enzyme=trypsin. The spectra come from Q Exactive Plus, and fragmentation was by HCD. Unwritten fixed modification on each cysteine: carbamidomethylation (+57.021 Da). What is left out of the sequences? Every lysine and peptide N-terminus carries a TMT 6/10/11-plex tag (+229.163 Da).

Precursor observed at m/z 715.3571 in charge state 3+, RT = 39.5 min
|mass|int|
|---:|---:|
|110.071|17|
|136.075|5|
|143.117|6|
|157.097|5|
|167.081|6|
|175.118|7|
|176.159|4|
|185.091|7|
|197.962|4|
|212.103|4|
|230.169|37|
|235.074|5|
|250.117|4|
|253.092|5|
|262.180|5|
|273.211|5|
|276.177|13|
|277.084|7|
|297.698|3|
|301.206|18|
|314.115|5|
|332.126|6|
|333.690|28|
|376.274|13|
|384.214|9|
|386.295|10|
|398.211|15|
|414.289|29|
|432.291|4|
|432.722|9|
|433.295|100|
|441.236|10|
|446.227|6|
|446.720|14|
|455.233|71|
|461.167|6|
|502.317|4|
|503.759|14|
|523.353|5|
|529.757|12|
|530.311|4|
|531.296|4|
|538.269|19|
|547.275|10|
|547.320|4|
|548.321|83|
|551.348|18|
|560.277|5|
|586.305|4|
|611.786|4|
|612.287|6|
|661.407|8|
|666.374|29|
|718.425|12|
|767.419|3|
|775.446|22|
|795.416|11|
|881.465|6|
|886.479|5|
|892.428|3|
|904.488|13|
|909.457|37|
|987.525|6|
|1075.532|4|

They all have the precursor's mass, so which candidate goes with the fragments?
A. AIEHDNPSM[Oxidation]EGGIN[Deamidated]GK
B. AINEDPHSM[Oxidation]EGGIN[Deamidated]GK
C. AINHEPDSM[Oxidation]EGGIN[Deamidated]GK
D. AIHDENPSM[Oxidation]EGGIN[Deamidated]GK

D (AIHDENPSM[Oxidation]EGGIN[Deamidated]GK). Match counts for b and y ions: 15 for A, 11 for B, 11 for C and 19 for D.

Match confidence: 99%
Peak identities:
* 110.071 = H immonium
* 157.097 = internal PS-28
* 167.081 = internal PS-18
* 185.091 = internal PS
* 212.103 = internal NP
* 230.169 = tag ion
* 235.074 = internal SM[Oxidation]
* 253.092 = internal HD
* 273.211 = a1
* 276.177 = b3^2
* 277.084 = internal M[Oxidation]E
* 301.206 = b1
* 314.115 = internal PSM[Oxidation]-18
* 332.126 = internal PSM[Oxidation]
* 333.690 = b4^2
* 376.274 = y1
* 386.295 = a2
* 398.211 = b5^2
* 414.289 = b2
* 433.295 = y2
* 446.227 = b6-18^2
* 446.720 = b6-17^2
* 455.233 = b6^2
* 461.167 = internal PSM[Oxidation]E
* 503.759 = b7^2
* 523.353 = a3
* 530.311 = y3-18
* 531.296 = y3-17
* 538.269 = b8-18^2
* 547.275 = b8^2
* 548.321 = y3
* 551.348 = b3
* 611.786 = b9-18^2
* 661.407 = y4
* 666.374 = b4
* 718.425 = y5
* 767.419 = a5
* 775.446 = y6
* 795.416 = b5
* 881.465 = a6
* 886.479 = y7-18
* 892.428 = b6-17
* 904.488 = y7
* 909.457 = b6
* 987.525 = y8-64
* 1075.532 = b8-18